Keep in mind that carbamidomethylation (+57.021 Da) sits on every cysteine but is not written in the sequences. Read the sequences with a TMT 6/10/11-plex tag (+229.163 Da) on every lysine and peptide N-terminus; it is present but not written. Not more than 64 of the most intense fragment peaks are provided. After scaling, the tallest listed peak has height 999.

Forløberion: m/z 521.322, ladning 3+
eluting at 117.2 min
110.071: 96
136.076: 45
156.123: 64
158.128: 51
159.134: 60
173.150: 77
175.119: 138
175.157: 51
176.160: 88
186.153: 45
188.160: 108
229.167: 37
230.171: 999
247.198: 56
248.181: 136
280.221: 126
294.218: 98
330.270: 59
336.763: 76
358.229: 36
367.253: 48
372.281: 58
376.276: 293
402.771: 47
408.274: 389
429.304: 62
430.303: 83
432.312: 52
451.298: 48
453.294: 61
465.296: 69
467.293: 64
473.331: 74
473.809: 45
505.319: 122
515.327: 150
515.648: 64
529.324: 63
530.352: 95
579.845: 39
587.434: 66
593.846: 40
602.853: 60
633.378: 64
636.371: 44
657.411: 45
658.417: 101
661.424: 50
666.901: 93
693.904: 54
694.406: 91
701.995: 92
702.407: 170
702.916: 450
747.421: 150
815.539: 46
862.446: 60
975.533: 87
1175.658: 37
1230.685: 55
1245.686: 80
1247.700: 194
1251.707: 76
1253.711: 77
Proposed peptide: KLDNQEK (99%)
Mods: only the fixed ones
Molecular formula: C60[13C]12H123N14[15N]3O20
Backbone bonds with an ion: 6 of 6
Matched peaks: 376.276 = y1 | 505.319 = y2 | 633.378 = y3 | 747.421 = y4 | 862.446 = y5 | 975.533 = y6 | 587.434 = b1 | 294.218 = b1(2+) | 815.539 = b3 | 408.274 = b3(2+) | 465.296 = b4(2+) | 529.324 = b5(2+) | 593.846 = b6(2+) | 515.648 = prec-NH3(3+) | 230.171 = cleaved tag

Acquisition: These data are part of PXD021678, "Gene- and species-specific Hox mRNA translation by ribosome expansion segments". Source organism: Mus musculus. Conditions of this sample: strain: C3H/10T1/2; material: cell lysate; extract: 4xS1m aptamer RNA pulldown, RNase A eluate. Peptides were produced with trypsin as the protease. Precursors were fragmented using HCD; instrument: LTQ Orbitrap Elite.